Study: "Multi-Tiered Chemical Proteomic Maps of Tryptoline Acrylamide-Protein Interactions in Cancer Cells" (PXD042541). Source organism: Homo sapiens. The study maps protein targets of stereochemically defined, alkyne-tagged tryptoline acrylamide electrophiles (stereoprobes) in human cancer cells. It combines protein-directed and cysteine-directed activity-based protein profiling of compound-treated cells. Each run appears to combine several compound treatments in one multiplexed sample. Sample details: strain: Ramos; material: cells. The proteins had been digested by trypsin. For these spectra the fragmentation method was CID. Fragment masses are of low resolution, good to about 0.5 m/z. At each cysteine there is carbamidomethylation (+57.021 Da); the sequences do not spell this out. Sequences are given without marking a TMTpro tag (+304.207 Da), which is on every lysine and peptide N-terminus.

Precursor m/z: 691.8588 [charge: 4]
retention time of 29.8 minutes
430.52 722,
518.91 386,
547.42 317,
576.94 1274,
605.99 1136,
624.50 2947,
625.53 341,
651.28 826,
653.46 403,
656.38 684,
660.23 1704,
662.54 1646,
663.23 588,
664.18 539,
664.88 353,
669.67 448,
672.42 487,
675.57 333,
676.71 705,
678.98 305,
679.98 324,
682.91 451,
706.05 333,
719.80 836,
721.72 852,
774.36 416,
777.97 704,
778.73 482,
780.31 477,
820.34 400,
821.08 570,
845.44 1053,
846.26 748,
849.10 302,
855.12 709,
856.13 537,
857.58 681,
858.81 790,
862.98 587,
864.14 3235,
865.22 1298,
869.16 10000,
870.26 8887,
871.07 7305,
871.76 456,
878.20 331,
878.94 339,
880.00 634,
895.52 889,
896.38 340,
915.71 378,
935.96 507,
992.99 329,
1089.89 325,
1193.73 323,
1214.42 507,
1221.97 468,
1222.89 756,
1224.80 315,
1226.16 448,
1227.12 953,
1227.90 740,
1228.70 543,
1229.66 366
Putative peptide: GCEEDKNLPSGYGYRPASR 99%
Modifications: only the fixed ones
Source protein: Inositol hexakisphosphate and diphosphoinositol-pentakisphosphate kinase 2 (PPIP5K2, O43314)
Location: 899-917
Precursor neutral mass: 2763.406 Da
Residues whose order the peaks leave open: G1-E3, P9-S18
Identified fragments:
430.52 722 ?,
518.91 386 ?,
547.42 317 ?,
576.94 1274 ?,
605.99 1136 y11 2+,
624.50 2947 y14 3+,
625.53 341 ?,
651.28 826 b3,
653.46 403 ?,
656.38 684 ?,
660.23 1704 ?,
662.54 1646 y12 2+ or y15 3+,
663.23 588 ?,
664.18 539 ?,
664.88 353 ?,
669.67 448 ?,
672.42 487 ?,
675.57 333 ?,
676.71 705 ?,
678.98 305 ?,
679.98 324 ?,
682.91 451 ?,
706.05 333 ?,
719.80 836 y13 2+,
721.72 852 b7 2+,
774.36 416 ?,
777.97 704 ?,
778.73 482 ?,
780.31 477 b4,
820.34 400 ?,
821.08 570 ?,
845.44 1053 ?,
846.26 748 ?,
849.10 302 ?,
855.12 709 ?,
856.13 537 ?,
857.58 681 ?,
858.81 790 ?,
862.98 587 ?,
864.14 3235 b18 3+,
865.22 1298 ?,
869.16 10000 ?,
870.26 8887 ?,
871.07 7305 ?,
871.76 456 ?,
878.20 331 ?,
878.94 339 ?,
880.00 634 ?,
895.52 889 b5,
896.38 340 b5 iso1,
915.71 378 ?,
935.96 507 ?,
992.99 329 ?,
1089.89 325 ?,
1193.73 323 ?,
1214.42 507 ?,
1221.97 468 ?,
1222.89 756 ?,
1224.80 315 ?,
1226.16 448 ?,
1227.12 953 ?,
1227.90 740 ?,
1228.70 543 ?,
1229.66 366 ?